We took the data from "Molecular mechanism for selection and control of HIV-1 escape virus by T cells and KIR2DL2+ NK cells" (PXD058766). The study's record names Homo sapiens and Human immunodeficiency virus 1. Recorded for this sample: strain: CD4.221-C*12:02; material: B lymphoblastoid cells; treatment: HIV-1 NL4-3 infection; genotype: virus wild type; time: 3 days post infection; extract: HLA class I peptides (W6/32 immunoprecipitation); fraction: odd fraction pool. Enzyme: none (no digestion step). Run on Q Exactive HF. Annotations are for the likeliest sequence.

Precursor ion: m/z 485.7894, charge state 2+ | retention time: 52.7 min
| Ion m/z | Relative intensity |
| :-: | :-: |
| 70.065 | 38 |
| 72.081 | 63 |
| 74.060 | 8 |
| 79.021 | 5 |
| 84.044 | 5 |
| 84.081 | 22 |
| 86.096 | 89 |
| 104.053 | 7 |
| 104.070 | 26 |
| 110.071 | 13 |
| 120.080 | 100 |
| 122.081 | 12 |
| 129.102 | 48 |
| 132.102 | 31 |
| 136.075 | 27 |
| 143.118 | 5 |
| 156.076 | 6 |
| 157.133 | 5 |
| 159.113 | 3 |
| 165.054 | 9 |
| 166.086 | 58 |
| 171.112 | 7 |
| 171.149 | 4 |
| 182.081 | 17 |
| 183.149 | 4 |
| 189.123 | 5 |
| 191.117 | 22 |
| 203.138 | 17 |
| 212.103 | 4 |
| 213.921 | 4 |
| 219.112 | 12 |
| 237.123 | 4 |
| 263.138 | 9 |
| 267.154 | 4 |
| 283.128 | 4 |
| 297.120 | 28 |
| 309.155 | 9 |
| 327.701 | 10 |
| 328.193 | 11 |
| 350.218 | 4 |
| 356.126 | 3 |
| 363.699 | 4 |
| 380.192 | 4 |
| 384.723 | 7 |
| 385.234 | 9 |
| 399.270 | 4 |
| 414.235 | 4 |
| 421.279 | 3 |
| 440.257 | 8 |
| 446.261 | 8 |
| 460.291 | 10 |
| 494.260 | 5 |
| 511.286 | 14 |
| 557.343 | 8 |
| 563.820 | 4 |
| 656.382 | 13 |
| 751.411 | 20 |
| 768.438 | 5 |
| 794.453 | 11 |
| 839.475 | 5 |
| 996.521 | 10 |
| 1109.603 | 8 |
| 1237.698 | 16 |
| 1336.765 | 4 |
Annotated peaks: y1 +L = 132.102; y2 +A = 203.138; y4 +PN = 414.235; y5 +P = 511.286; b2 +FA = 219.112; b4 +KL = 460.291; b5 +P = 557.343; b6++ +P = 327.701; b7 +N = 768.438; b7++ = 384.723; b8 +A = 839.475; y5-NH3 = 494.260; b7-NH3 = 751.411; a2 = 191.117; internal-PN = 212.103; internal-PPN = 309.155; internal-PPNA = 380.192; imm. P = 70.065; imm. K-NH3 = 84.081; imm. L/I = 86.096; imm. F = 120.080
Candidate: FAKLPPNAL - 99%
Molecular formula: C47H75N11O11; Explained intensity: 46%; Backbone bonds with an ion: 6 of 8; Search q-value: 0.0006; From protein: Enoyl-CoA delta isomerase 2 (ECI2, O75521); Protein positions: 337-345; Organism: Homo sapiens